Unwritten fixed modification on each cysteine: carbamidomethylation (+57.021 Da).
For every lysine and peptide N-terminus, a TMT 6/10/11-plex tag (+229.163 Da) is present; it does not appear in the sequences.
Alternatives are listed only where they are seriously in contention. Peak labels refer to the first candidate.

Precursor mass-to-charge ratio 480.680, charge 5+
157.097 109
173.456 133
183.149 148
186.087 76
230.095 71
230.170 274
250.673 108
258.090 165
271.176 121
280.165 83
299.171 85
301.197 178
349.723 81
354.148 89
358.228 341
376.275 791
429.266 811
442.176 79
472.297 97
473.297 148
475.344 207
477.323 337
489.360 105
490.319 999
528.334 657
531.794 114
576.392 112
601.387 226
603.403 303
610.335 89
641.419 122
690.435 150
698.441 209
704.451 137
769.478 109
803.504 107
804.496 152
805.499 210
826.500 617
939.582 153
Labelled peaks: 376.275 = y1 +K; 490.319 = y2 +N; 603.403 = y3 +I; 704.451 = y4 +T; 805.499 = y5 +T; 531.794 = y7²⁺ +PC; 358.228 = b1 +Q; 429.266 = b2 +A; 528.334 = b3 +V; 641.419 = b4 +L; 698.441 = b5 +G; 769.478 = b6 +A; 826.500 = b7 +G; 939.582 = b8 +L; 473.297 = y2-NH3; 186.087 = int GAG; 230.095 = int PC-CO; 258.090 = int PC; 299.171 = int LGAG; 230.170 = cleaved tag
Peptide call: QAVLGAGLPISTPCTTINK (very strong)
Modified residues: only the fixed ones
Theoretical neutral mass: 2398.3660 Da
Matched intensity: 70%
Bond coverage: 14 of 18
Protein match: Acetyl-CoA acetyltransferase, mitochondrial (ACAT1, P24752)
Species: Homo sapiens
Order not fixed by the main ion series: P9-T12, P13-C14

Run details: Species of origin: Homo sapiens. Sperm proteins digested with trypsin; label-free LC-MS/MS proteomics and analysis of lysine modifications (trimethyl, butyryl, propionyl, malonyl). Sample conditions: material: sperm from semen; clinical group: normal. Protease: trypsin. For these measurements the instrument was Orbitrap Fusion and fragmentation was done by HCD.